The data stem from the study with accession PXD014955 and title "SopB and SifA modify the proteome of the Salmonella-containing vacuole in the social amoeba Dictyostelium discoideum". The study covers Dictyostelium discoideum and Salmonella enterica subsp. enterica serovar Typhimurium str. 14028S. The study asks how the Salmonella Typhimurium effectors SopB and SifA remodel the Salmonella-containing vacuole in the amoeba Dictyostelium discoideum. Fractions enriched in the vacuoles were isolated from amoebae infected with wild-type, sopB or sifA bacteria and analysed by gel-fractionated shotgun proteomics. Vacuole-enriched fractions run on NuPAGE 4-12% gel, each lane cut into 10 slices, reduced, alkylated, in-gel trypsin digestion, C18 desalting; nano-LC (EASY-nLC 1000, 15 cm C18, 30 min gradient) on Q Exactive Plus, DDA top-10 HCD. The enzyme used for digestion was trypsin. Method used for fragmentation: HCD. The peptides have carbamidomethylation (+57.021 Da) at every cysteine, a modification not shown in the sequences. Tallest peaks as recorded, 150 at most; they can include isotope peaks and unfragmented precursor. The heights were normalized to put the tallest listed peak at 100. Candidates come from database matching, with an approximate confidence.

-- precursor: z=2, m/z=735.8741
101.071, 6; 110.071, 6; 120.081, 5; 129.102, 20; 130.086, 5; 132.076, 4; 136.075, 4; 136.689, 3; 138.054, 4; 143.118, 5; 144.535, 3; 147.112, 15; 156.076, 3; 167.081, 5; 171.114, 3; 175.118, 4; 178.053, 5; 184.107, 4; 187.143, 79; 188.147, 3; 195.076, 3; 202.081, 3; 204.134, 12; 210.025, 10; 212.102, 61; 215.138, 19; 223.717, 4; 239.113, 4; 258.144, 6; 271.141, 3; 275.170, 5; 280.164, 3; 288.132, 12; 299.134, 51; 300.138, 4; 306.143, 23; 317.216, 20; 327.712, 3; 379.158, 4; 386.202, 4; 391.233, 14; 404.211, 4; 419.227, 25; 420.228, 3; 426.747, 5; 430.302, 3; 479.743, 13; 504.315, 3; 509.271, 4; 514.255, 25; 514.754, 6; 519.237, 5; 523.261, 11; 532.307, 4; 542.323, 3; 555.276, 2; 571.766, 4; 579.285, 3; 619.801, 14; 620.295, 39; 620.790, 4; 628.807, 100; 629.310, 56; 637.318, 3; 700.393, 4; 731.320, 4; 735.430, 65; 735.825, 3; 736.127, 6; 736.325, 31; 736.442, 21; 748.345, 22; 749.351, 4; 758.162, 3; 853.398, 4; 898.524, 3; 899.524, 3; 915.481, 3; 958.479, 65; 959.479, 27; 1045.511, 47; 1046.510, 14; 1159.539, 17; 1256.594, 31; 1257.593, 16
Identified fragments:
  628.81 y11++
  187.14 a2+
  958.48 y8+
  212.10 int PN
  629.31 y11++ M+1
  299.13 int PNS
  1045.51 y9+
  1256.59 y11+
  959.48 y8+ M+1
  514.26 y9-H2O++
  748.35 y6+
  129.10 y1-H2O+
  215.14 b2+
  1257.59 y11+ M+1
  147.11 y1+
  619.80 y11-H2O++
  1046.51 y9+ M+1
  479.74 y8++
  523.26 y9++
  258.14 y2-NH3+
  514.75 y9-H2O++ M+1
  101.07 imm. Q
  130.09 y1-NH3+
  519.24 y4+
  275.17 y2+
  509.27 int PNSPI
  386.20 y3-H2O+
  404.21 y3+
  749.35 y6+ M+1
  571.77 y10-NH3++
  731.32 y6-NH3+
  300.14 int PNS M+1
  184.11 int PN-CO
  188.15 a2+ M+1
  202.08 int NS
  555.28 int PIQTD
Candidate peptides:
  TLPNSPIQTDEQK | 99%
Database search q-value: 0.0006 | From protein: Major facilitator superfamily (MFS) profile domain-containing protein (DDB_G0272192, Q8T2G9) | Taxon: Dictyostelium discoideum